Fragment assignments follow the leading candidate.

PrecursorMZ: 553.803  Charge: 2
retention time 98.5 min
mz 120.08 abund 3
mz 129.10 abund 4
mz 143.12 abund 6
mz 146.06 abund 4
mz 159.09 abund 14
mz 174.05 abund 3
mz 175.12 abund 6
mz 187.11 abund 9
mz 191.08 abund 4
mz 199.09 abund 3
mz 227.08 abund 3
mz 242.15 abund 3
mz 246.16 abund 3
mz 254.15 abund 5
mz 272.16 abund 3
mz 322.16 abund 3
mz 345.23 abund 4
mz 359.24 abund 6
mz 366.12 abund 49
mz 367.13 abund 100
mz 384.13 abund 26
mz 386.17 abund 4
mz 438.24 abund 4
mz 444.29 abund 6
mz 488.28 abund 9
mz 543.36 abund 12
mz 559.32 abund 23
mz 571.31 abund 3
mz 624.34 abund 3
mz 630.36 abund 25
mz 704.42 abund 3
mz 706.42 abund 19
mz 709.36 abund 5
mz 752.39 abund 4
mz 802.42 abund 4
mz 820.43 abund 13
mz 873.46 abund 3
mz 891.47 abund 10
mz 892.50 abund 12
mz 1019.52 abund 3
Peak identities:
| m/z | ion |
|---|---|
| 159.09 | imm(W) |
| 175.12 | y1 |
| 187.11 | a2 |
| 345.23 | y3 |
| 438.24 | y7-NH3++ |
| 444.29 | y4 |
| 543.36 | y5 |
| 706.42 | y6 |
| 892.50 | y7 |
Plausible peptides: {"DVWYVVGLR": "99%"}
Modifications: none | Elemental formula: C53H79N13O13 | Bonds covered: 6 of 8 | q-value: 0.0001 | Protein's organism: Mycobacterium tuberculosis | Precursor neutral mass: 1105.591 Da

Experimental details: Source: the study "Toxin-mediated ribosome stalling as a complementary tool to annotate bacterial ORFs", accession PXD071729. The sample analysed here came from Mycobacterium tuberculosis H37Rv. Enzyme: trypsin. Data were collected on Orbitrap Eclipse.